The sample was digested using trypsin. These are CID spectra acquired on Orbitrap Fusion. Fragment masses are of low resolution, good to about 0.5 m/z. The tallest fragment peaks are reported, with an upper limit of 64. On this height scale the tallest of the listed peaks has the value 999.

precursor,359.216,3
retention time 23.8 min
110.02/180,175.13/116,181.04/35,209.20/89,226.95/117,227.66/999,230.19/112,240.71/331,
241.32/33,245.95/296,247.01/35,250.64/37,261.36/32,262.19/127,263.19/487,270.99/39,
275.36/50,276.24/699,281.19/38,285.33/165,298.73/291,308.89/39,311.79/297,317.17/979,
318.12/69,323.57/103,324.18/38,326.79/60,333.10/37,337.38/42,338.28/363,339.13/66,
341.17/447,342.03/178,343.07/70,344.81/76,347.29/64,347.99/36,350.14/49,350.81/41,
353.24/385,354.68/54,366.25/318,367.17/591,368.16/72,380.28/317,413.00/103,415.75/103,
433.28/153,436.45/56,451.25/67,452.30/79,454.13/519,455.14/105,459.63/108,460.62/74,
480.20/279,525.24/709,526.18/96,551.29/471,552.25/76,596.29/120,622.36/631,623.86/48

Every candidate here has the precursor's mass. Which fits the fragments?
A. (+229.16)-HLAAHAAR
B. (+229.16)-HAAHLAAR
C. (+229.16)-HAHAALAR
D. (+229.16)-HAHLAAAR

Result: A, (+229.16)-HLAAHAAR. Matched b and y ions per candidate: 19 for A, 8 for B, 6 for C and 8 for D.

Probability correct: 0.99
Explained peaks: 110.02 immonium H; 175.13 y1; 227.66 y4 2+; 240.71 b2 2+; 263.19 y5 2+; 276.24 b3 2+; 298.73 y6 2+; 311.79 b4 2+; 317.17 y3; 353.24 p-H2O 3+; 367.17 b1; 368.16 b1 13C; 380.28 b5 2+; 415.75 b6 2+; 451.25 b7 2+; 452.30 a2; 454.13 y4; 455.14 y4 13C; 480.20 b2; 525.24 y5; 526.18 y5 13C; 551.29 b3; 552.25 b3 13C; 596.29 y6; 622.36 b4